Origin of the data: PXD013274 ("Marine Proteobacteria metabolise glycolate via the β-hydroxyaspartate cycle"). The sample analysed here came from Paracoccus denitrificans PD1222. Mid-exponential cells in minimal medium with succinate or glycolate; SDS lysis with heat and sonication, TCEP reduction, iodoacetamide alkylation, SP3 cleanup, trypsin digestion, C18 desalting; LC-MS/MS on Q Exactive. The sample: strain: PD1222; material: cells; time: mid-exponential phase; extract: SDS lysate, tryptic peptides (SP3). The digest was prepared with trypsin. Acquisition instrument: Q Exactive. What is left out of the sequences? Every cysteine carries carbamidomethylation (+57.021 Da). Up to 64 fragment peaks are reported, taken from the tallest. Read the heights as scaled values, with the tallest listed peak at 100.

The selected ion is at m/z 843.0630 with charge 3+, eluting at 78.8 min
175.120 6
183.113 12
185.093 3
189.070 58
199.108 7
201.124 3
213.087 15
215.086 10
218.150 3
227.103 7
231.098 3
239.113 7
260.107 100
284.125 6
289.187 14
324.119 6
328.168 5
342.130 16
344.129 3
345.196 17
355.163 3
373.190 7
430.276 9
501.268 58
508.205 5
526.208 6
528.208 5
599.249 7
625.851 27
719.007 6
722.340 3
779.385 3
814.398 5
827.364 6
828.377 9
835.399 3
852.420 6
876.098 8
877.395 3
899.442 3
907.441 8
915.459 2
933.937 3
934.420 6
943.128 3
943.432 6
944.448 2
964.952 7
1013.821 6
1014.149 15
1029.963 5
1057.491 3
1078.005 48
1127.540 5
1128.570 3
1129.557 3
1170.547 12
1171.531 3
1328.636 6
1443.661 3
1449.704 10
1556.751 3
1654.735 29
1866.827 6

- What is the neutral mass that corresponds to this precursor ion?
  2526.167 Da; that is (m/z − 1.00728) times 3.

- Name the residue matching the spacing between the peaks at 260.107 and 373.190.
  The gap amounts to 113.083; the matching residue is leucine or isoleucine (L/I) at residue mass 113.084.

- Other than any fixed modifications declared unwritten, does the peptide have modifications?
  Negative.

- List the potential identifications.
  #1 GMAIPEDWALDAEGRPTTDPDAAK - confident

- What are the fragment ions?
  y2 at 218.15, y3 at 289.19, y5 at 501.27, y9 at 915.46, y11 at 1128.57, y13 at 1328.64, y14 at 1443.66, y14++ at 722.34, y15 at 1556.75, y16++ at 814.40, y17++ at 907.44, y18++ at 964.95, y20++ at 1078.01, b2 at 189.07, b3 at 260.11, b4 at 373.19, y2-NH3 at 201.12, a4 at 345.20, int. DP-CO at 185.09, int. PT at 199.11, int. DP at 213.09, int. PE at 227.10, int. PDA at 284.13, int. PED-H2O at 324.12, int. PED at 342.13, int. PDAA at 355.16, int. PEDW at 528.21, int. PEDWA at 599.25